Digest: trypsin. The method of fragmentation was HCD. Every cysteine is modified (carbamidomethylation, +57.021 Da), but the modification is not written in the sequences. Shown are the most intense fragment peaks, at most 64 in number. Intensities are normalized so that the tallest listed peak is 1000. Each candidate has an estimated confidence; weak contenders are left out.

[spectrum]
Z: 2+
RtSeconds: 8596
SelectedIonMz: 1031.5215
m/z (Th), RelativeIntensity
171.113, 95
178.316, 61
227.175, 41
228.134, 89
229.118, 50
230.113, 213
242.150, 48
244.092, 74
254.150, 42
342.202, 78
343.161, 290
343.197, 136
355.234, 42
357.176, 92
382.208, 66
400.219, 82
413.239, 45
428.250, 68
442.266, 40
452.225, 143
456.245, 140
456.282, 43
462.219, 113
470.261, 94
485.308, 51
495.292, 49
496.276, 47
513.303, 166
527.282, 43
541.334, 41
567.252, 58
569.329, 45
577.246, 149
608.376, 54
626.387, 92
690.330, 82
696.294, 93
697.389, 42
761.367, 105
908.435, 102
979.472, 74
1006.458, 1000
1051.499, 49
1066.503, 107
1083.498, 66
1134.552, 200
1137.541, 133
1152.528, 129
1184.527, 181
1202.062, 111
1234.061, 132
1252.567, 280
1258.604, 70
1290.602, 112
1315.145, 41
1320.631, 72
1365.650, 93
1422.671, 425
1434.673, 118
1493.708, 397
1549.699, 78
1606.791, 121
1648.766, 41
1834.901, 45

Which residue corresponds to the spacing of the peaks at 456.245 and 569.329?
The interval measures 113.084 and matches leucine or isoleucine (L/I), residue mass 113.084.

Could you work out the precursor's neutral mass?
First m/z − 1.00728, then × 2: 2061.028 Da.

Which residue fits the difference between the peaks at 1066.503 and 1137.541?
Measured gap 71.038 versus residue mass 71.037: a match to alanine (A).

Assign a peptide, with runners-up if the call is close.
VQDLLAGIDASAFAIDGEEK, very high, 99%

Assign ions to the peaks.
y4 462.219
y5 577.246
y6 690.330
y7 761.367
y8 908.435
y9 979.472
y10 1066.503
y11 1137.541
y12 1252.567
y13 1365.650
y14 1422.671
y15 1493.708
y16 1606.791
y18 1834.901
b2 228.134
b3 343.161
b4 456.245
b5 569.329
b7 697.389
a4 428.250
a5 541.334
internal ASA 230.113
internal LAG 242.150
internal DLL 342.202
internal LLAG 355.234
internal QDL 357.176
internal DLLA 413.239
internal QDLL 470.261
Likely co-fragmented peptide: AVTQLLVSDLQEM(ox)VDNWKPNVEDNYR/3 at m/z 1031.51, with b2 171.113, b4 400.219, y3 452.225, b5 513.303, y4 567.252, b6 626.387, y5 696.294, y8 1006.458, y9 1134.552, y10 1320.631, y11 1434.673, y12 1549.699, y13 1648.766